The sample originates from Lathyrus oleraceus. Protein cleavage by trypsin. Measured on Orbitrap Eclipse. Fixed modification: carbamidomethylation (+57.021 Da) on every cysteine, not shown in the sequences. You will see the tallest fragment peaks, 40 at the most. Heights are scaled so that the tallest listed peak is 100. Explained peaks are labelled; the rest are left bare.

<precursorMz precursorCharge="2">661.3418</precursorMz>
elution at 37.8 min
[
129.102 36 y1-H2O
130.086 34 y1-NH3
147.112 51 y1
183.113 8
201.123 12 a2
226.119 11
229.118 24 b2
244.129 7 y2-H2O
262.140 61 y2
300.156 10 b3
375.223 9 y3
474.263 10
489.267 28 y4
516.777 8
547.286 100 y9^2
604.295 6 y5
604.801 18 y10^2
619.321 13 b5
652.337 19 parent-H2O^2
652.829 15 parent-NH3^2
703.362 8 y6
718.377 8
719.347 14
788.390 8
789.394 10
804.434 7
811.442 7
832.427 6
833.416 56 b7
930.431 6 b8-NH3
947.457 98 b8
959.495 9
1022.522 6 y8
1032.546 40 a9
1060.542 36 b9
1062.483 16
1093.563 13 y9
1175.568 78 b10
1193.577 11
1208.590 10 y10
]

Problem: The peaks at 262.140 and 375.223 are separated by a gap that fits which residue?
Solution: They sit 113.083 apart, and that matches leucine or isoleucine (L/I) (residue mass 113.084).

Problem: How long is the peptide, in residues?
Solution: Peptide length = 11 residues.

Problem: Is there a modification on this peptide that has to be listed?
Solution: Nope.

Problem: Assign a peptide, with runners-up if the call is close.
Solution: LDAYRVDNLDK
Est. probability: 0.99

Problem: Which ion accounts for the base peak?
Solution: m/z 547.286 is labelled y9^2, which refers to the last 9 residues (AYRVDNLDK), charge 2+.